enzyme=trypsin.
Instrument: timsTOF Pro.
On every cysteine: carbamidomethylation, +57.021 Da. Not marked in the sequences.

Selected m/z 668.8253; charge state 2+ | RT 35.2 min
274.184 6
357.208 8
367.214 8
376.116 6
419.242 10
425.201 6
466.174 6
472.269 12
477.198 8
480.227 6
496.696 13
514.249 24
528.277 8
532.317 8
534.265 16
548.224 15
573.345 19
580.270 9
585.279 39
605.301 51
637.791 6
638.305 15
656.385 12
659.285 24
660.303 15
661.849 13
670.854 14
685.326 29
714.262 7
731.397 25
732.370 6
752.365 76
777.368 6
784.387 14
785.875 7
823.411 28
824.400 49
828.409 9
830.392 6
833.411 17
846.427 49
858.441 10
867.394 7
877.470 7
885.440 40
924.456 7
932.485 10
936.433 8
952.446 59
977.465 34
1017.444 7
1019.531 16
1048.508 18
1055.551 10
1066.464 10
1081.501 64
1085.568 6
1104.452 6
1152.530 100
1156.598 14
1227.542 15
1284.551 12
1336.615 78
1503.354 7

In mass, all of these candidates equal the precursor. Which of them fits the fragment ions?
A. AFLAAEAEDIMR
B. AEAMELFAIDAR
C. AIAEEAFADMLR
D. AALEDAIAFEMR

Choose C, AIAEEAFADMLR.

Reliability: 0.99
Peak assignments:
419.242  y_3
477.198  internal-EEAF
514.249  b_5
534.265  y_4
585.279  b_6
605.301  y_5
732.370  b_7
752.365  y_6
823.411  y_7
952.446  y_8
1081.501  y_9
1152.530  y_10